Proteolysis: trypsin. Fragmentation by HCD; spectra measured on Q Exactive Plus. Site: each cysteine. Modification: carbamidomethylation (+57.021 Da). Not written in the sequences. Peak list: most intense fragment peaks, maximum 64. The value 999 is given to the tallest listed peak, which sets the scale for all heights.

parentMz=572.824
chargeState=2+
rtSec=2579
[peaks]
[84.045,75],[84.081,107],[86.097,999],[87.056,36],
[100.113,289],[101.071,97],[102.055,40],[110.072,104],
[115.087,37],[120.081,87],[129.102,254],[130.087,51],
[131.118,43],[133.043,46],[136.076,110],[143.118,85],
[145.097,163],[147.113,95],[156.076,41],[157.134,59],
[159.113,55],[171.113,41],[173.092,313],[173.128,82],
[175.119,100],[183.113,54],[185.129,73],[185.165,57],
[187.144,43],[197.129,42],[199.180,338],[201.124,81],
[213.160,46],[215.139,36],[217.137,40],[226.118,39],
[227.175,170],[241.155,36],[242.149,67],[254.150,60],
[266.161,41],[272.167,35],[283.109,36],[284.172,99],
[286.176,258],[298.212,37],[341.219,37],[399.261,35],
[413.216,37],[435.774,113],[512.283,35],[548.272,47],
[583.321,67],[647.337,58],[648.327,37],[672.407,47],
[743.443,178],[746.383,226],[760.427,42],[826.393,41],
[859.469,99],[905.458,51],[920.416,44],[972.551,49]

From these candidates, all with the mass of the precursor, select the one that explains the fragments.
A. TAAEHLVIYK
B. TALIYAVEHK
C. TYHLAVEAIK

Option B. b and y ion matches: 3 for A, 11 for B and 1 for C.

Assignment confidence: confident, 99%
Fragment annotation: {"86.10": "imm. L/I", "199.18": "internal LI-CO", "173.09": "b2+", "286.18": "b3+", "129.10": "y1-H2O+", "746.38": "y6+", "227.18": "internal LI", "145.10": "a2+", "136.08": "imm. Y", "84.08": "imm. K-NH3", "110.07": "imm. H", "859.47": "y7+", "284.17": "y2+", "147.11": "y1+", "143.12": "internal AV-CO", "84.05": "imm. E-H2O", "185.13": "internal AL", "583.32": "y5+", "157.13": "internal AL-CO", "130.09": "y1-NH3+", "972.55": "y8+", "266.16": "y2-H2O+", "171.11": "internal AV", "102.06": "imm. E", "298.21": "internal ALI", "413.22": "y3+", "399.26": "b4+", "512.28": "y4+"}